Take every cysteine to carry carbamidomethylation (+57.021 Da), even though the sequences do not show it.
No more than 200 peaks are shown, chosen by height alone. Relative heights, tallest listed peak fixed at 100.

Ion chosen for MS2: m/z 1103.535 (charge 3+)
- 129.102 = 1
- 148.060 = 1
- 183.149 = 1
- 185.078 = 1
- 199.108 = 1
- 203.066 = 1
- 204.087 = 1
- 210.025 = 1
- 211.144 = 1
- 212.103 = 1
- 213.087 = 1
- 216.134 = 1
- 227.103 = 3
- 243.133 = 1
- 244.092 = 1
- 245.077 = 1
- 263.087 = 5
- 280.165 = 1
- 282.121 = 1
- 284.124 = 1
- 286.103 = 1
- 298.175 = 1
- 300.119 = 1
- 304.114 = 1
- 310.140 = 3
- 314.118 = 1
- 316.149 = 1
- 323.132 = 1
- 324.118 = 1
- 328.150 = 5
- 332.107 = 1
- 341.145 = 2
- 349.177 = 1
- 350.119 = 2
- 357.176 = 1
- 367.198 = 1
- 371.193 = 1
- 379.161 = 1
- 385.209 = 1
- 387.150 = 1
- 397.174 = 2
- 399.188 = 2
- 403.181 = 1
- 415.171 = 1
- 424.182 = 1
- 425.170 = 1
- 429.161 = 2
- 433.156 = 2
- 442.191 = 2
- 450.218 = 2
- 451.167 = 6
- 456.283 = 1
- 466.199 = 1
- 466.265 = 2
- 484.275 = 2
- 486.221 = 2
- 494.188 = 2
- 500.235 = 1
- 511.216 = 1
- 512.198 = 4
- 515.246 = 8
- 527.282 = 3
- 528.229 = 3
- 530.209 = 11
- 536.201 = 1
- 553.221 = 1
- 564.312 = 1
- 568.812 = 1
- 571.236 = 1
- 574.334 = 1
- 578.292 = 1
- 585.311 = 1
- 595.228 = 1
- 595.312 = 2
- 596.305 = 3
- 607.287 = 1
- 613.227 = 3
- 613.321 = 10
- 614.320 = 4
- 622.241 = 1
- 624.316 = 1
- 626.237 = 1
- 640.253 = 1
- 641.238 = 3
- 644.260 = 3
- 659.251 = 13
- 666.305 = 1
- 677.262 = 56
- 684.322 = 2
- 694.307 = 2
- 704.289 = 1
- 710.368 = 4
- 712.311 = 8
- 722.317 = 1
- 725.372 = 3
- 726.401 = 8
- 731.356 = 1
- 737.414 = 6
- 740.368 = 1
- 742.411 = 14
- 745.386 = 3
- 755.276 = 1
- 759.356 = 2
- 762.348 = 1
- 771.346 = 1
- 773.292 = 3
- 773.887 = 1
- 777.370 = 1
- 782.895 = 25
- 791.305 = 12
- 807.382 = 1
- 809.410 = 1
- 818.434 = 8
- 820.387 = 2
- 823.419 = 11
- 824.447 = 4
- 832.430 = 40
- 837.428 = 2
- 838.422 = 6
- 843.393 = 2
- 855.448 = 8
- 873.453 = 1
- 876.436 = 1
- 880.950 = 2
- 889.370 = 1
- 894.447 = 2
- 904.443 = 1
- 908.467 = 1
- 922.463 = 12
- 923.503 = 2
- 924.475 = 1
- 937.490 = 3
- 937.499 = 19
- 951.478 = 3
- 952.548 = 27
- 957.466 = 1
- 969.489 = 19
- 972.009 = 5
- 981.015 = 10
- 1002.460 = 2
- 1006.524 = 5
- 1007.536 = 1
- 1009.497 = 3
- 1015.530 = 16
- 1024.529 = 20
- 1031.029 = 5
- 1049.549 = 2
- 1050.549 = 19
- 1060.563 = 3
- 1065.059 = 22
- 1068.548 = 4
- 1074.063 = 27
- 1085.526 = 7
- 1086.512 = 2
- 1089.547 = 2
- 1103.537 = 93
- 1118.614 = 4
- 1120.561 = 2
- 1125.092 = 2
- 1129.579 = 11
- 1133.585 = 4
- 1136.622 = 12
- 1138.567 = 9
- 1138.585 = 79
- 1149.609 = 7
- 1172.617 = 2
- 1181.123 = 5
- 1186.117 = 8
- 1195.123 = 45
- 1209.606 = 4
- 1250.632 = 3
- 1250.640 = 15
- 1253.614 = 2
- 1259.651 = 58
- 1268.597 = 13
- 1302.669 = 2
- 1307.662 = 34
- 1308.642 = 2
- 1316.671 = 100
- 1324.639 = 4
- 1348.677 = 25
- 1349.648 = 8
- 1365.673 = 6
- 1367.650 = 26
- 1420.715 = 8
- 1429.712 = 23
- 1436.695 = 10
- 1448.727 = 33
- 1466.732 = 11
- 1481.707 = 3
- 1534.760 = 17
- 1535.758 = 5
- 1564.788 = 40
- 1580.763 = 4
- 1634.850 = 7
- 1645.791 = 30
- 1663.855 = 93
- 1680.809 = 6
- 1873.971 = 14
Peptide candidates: {"KSPSDVKPLPSPDTDVPLSSVEIENPETSDQ(deam)": "very high"}
Formula: C141H226N34O57; Calculated mass: 3307.5831 Da; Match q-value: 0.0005; Source protein: Glycophorin-A (GYPA, P02724); Precursor neutral mass: 3307.583 Da; Residues the ladder does not order: K1-S2, P3-D5, V6-K7, P8-L9, P10-S11, P12-D15, P26-E27
Identified fragments:
1316.671,b25++
1103.537,precursor+++
1663.855,b16
1138.585,b22++
1259.651,b24++
677.262,y6
1195.123,b23++
832.430,b16++
1564.788,b15
1307.662,b25-H2O++
952.548,b9
1074.063,b21++
782.895,b15++
1429.712,b27++
1065.059,b21-H2O++
1024.529,b20++
937.499,b18++
1015.530,b20-H2O++
1250.640,b24-H2O++
742.411,b7
659.251,y6-H2O
791.305,y7
1136.622,b11
530.209,int(PETSD)
1129.579,b22-H2O++
823.419,b16-H2O++
613.321,int(PLSSVE)
981.015,b19++
1186.117,b23-H2O++
515.246,b5
1420.715,b27-H2O++
451.167,y4
972.009,b19-H2O++
328.150,int(PET)
263.087,y2
614.320,int(PLSSVE) iso1
1118.614,b11-H2O
596.305,b6-H2O
773.292,y7-H2O
227.103,int(PE)
528.229,int(PDTDV)
310.140,int(PET-H2O)
527.282,int(PSDVK)
429.161,int(PDTD)
350.119,y3
397.174,int(PSPD)
399.188,int(PSDV)
880.950,b17++
442.191,int(NPET)
486.221,int(EIEN)
433.156,y4-H2O
341.145,int(ENP)
484.275,int(PLSSV)
300.119,int(PSD)
304.114,int(TSD)
286.103,int(TSD-H2O)
298.175,int(LPS)
357.176,int(IEN)
211.144,int(PL)
148.060,y1
245.077,y2-H2O
403.181,int(SSVE)
199.108,b2-NH3
203.066,int(SD)
387.150,int(SPSD)
212.103,int(NP)
332.107,y3-H2O
773.887,b15-H2O++
323.132,int(ENP-H2O)
385.209,int(PLSS)
216.134,b2
183.149,int(PL-CO)
280.165,int(LPS-H2O)
316.149,int(TDV)
244.092,int(EN)
243.133,int(EI)
213.087,int(PD)

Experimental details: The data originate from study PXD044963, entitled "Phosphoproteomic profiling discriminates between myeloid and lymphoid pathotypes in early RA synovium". Organism of origin: Homo sapiens. Sample details: material: synovial tissue biopsy; clinical group: rheumatoid arthritis, myeloid pathotype; treatment: none (treatment-naive); extract: total proteome. Protease for the digest: trypsin. MS used: Q Exactive.